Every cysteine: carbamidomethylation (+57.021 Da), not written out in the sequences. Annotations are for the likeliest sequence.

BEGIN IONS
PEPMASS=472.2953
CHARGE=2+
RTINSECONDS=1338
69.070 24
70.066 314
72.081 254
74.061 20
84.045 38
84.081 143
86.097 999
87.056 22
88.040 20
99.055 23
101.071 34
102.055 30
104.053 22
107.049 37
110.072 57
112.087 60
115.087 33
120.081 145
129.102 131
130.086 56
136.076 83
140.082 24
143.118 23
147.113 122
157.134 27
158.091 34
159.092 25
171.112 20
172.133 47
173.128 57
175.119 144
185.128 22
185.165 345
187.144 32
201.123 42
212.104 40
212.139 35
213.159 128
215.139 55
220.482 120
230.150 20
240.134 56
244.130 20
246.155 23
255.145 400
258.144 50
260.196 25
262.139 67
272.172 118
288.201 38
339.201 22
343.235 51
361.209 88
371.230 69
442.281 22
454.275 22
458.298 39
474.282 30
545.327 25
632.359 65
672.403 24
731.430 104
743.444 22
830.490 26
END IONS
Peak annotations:
- 147.113: y1
- 262.139: y2
- 361.209: y3
- 545.327: y5
- 632.359: y6
- 731.430: y7
- 830.490: y8
- 213.159: b2
- 129.102: y1-H2O
- 130.086: y1-NH3
- 244.130: y2-H2O
- 185.165: a2
- 157.134: internal-AI-CO
- 185.128: internal-AI
- 240.134: internal-VSA-H2O
- 258.144: internal-VSA
- 371.230: internal-VSAI
- 72.081: immonium V
- 84.081: immonium K-NH3
- 86.097: immonium L/I
- 88.040: immonium D
Best match: IVVSAIVDK (confidence 99%)
PTMs: none; Molecular formula: C43H78N10O13; Share of listed intensity explained: 53%; Cleavages seen: 7 of 8; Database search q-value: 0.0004; Species: Plasmodium falciparum; Precursor neutral mass: 942.576 Da; Residues the ladder does not order: A5-I6

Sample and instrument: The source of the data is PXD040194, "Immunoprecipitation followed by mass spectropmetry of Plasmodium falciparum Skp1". This sample is of Plasmodium falciparum 3D7 origin. Enzyme: trypsin. Spectra from Q Exactive HF, fragmentation method HCD.